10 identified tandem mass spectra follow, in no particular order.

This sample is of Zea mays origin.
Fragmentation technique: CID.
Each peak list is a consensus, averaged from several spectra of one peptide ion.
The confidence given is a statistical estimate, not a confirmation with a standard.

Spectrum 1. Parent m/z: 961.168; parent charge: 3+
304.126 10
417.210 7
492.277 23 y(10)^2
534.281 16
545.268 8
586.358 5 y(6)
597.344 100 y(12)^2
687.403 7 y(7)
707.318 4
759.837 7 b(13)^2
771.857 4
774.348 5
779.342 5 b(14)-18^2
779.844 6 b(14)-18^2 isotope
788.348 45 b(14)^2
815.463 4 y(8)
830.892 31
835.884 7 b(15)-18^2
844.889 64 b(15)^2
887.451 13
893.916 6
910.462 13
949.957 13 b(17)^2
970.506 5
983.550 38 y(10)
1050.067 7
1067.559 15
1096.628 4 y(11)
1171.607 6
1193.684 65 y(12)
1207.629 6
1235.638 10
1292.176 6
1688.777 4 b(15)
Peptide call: FPHFPAIDDLYSDGIPLPAQTGLGAIR
Probability: 0.90

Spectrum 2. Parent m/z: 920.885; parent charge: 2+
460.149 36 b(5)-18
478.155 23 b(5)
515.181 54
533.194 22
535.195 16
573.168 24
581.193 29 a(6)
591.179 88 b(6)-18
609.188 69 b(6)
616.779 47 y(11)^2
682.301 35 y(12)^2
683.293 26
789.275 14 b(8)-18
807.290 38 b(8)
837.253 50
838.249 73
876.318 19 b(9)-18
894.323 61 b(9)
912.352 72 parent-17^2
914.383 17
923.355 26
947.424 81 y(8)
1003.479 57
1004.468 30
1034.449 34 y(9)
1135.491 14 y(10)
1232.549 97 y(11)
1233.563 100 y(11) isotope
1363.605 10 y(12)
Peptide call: GMDSSMPTSPSQQMSNR
Probability: 0.90

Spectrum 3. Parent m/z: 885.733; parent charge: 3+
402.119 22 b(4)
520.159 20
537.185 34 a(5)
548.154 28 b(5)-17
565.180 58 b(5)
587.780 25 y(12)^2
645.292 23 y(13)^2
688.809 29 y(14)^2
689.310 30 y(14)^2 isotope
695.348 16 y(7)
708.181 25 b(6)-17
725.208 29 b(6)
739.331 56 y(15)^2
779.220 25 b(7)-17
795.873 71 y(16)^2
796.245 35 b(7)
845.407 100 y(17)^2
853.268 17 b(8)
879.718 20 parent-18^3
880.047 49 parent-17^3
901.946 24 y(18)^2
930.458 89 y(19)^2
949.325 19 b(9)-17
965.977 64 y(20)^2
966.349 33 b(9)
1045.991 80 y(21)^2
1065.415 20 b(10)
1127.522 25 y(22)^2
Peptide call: GDDNYC[+57.0215]AGIVLTSN[+0.9840]GVDHAHGGAPTR
Probability: 0.90

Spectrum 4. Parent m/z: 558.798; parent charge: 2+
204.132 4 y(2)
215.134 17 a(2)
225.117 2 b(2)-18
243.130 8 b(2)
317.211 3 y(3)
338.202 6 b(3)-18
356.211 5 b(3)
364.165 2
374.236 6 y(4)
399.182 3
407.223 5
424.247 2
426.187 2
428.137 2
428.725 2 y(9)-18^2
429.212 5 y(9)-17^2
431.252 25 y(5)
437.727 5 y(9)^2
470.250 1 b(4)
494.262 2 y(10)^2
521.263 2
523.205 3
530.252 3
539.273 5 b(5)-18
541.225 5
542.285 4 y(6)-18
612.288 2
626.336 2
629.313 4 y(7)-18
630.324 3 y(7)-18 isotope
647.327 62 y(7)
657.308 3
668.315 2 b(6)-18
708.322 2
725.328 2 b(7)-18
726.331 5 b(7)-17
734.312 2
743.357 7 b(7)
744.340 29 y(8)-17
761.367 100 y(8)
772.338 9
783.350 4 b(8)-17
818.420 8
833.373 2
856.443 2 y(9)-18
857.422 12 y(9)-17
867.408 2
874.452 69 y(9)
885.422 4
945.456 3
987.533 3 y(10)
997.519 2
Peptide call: ELLNSEGGLGK
Probability: 0.99

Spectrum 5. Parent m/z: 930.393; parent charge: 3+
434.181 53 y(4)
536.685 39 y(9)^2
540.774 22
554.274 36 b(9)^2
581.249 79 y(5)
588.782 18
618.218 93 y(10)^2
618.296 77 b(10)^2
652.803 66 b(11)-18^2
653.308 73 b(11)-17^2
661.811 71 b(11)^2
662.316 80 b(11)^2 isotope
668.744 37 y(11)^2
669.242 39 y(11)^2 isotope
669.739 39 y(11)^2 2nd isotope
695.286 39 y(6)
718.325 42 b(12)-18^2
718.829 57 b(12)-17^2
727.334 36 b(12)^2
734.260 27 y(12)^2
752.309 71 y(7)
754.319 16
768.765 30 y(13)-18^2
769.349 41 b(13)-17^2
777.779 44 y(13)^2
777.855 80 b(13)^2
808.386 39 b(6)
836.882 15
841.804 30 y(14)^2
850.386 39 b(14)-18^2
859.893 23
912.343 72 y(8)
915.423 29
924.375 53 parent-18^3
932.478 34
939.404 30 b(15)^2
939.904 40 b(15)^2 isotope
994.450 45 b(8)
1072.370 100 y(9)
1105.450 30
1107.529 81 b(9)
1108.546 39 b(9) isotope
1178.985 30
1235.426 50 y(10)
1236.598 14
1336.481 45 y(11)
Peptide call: EFRDLFEGIQSMTYC[+57.0215]C[+57.0215]GNFGDDK
Probability: 0.99

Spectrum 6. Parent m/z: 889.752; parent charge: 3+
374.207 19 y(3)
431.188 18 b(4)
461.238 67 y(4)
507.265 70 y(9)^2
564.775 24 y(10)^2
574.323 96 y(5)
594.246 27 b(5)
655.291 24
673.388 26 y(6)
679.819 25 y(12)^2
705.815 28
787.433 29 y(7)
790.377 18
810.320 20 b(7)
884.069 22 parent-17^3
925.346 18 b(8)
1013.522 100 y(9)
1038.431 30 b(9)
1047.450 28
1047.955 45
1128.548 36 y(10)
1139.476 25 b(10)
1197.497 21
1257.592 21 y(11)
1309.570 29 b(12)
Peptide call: GPFEYSEDLTGLTEDPENVISAQR
Probability: 0.99

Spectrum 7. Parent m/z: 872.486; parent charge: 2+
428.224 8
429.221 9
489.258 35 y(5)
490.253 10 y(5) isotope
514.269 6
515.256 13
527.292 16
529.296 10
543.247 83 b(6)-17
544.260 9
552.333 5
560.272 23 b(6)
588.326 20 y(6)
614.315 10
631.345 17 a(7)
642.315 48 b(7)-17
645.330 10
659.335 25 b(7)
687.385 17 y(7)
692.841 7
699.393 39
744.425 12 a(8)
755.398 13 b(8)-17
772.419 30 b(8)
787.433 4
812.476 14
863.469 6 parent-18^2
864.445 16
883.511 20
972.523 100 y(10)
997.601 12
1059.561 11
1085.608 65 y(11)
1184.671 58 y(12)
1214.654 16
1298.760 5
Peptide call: GFAGNIVLGDIVVAVDGK
Probability: 0.90

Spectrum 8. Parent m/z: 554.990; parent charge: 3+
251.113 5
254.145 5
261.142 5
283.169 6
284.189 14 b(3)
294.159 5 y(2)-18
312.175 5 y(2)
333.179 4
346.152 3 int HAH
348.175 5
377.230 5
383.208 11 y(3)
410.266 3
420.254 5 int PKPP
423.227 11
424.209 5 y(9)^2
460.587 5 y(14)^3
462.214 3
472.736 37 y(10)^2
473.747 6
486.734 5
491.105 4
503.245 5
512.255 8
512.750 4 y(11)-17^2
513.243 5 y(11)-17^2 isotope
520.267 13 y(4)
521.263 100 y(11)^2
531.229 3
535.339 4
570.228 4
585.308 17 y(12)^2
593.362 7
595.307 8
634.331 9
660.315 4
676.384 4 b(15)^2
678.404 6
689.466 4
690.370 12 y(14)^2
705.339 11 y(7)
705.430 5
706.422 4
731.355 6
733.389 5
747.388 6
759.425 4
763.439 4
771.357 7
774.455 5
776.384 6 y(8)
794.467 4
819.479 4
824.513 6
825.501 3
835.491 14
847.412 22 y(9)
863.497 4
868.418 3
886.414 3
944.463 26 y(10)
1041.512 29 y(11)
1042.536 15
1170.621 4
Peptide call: GLLLPKPPAAGGAHAHR
Probability: 0.99

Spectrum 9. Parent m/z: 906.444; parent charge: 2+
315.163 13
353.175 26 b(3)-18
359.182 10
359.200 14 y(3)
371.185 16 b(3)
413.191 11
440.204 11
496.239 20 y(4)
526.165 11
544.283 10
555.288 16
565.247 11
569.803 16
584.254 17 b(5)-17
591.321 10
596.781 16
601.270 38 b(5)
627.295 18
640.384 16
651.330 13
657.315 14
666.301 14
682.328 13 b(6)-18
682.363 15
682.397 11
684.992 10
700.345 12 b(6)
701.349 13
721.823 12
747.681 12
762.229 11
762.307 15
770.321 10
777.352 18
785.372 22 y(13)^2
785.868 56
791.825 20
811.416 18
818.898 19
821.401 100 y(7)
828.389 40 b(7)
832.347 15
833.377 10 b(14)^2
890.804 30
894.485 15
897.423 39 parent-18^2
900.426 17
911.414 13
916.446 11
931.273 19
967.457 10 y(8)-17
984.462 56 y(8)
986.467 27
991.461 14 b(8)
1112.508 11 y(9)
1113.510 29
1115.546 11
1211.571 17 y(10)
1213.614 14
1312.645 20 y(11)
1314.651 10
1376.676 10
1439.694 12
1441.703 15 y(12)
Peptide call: ELQETVQYPVEHPDK
Probability: 0.99

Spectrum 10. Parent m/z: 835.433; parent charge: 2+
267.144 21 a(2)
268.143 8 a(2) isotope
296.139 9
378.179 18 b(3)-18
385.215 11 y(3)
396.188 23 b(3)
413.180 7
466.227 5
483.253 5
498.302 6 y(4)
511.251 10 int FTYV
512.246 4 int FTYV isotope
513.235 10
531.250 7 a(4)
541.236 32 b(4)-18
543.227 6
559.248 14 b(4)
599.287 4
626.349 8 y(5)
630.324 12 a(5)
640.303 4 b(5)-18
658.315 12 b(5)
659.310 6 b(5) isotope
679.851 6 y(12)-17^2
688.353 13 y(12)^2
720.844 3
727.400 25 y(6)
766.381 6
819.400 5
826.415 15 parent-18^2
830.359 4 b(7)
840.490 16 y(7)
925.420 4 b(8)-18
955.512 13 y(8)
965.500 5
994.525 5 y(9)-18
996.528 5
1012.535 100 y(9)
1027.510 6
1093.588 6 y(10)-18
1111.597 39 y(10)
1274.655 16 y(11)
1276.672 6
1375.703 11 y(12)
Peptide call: FFTYVGDITQLHTK
Probability: 0.99